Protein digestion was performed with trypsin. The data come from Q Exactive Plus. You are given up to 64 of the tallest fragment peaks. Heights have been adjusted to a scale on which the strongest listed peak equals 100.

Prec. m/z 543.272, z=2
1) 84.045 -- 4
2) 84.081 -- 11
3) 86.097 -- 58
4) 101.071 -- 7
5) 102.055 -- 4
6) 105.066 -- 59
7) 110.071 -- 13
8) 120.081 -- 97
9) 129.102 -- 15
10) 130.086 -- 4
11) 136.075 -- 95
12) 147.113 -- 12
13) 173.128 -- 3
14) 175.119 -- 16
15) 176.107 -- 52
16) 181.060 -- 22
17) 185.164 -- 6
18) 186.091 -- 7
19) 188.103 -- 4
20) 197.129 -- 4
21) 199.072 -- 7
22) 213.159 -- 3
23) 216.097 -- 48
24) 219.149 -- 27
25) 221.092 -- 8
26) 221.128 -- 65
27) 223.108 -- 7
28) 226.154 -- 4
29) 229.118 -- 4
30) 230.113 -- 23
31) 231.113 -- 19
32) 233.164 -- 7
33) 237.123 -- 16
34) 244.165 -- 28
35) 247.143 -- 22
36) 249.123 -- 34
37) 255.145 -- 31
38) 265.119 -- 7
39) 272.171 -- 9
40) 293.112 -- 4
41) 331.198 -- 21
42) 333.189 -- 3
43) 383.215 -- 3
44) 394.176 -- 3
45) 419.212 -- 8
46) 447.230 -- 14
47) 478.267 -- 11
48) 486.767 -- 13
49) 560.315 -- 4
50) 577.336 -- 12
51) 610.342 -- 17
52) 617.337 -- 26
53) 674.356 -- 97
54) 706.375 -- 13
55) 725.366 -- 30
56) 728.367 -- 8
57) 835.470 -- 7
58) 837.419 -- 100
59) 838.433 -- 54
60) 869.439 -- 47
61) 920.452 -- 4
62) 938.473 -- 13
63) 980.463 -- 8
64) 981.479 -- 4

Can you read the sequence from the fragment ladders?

The precursor m/z of 543.272 at charge 2+ translates to a neutral mass of 1084.529 Da.

y-ion series, C-terminus onward, starting at 19.018 (water plus a proton):
y1 175.119: +156.101 = R
y3 333.189: +158.070 = a gap, perhaps A + S, or G + T
y4 447.230: +114.041 = N
y5 560.315: +113.085 = L/I
y6 617.337: +57.022 = G
y7 674.356: +57.019 = G
y8 837.419: +163.063 = Y
y9 938.473: +101.054 = T
From the end of the y ladder to the whole peptide (MH+): 147.06 = F

Combined: FTYGGLN<158.070>R. These steps give only the mass of each gap. Mass does not tell L from I, so L stands for either.

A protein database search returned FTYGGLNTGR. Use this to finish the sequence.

Gap 158.070 -> TG (158.069)
Peptide mass: 1084.530 Da (calculated).

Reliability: 0.99
Annotated peaks: 837.419: y8+, 120.081: imm(F), 674.356: y7+, 136.075: imm(Y), 221.128: a2+, 86.097: imm(L/I), 216.097: int. NT, 249.123: b2+, 617.337: y6+, 231.113: b2-H2O+, 237.123: int. TY-CO, 175.119: y1+, 447.230: y4+, 938.473: y9+, 221.092: int. YG, 419.212: y8++, 265.119: int. TY, 560.315: y5+, 920.452: y9-H2O+, 188.103: int. NT-CO, 394.176: b3-H2O+, 333.189: y3+